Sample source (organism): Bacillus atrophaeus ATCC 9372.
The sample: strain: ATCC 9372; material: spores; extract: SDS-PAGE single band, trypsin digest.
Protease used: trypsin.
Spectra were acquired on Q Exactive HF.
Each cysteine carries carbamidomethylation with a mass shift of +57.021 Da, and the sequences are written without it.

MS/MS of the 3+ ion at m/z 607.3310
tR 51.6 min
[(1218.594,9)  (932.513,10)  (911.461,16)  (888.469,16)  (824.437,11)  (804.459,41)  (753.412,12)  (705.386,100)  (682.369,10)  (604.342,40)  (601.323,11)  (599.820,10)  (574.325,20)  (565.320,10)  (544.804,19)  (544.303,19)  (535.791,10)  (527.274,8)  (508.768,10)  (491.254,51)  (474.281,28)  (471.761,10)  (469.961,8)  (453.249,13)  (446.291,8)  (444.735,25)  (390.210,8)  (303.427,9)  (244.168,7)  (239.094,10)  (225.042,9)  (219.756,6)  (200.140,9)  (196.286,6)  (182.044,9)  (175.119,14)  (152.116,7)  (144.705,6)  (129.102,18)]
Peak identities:
| m/z | ion |
|---|---|
| 175.119 | y1+ +R |
| 390.210 | y4+ +ASG |
| 491.254 | y5+ +T |
| 604.342 | y6+ +L |
| 705.386 | y7+ +T |
| 804.459 | y8+ +V |
| 932.513 | y9+ +Q |
| 1218.594 | y12+ +GND |
| 474.281 | b4+ |
| 888.469 | b8+ |
| 444.735 | b8++ |
| 508.768 | b9++ +Q |
| 599.820 | b11-H2O++ |
| 601.323 | parent-H2O+++ |
Candidates, best first: {"RFGLKGNDQVTLTASGR": "99%"}
Modified residues: none
Intensity explained: 58%
Bond coverage: 9 of 16
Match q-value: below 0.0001
From protein: Bifunctional cytochrome P450/NADPH--P450 reductase (BATR1942_01195, A0ABN3Z921)
Organism: Bacillus atrophaeus
Precursor neutral mass: 1818.971 Da
Order taken from the database: R1-L4, G6-D8, A14-G16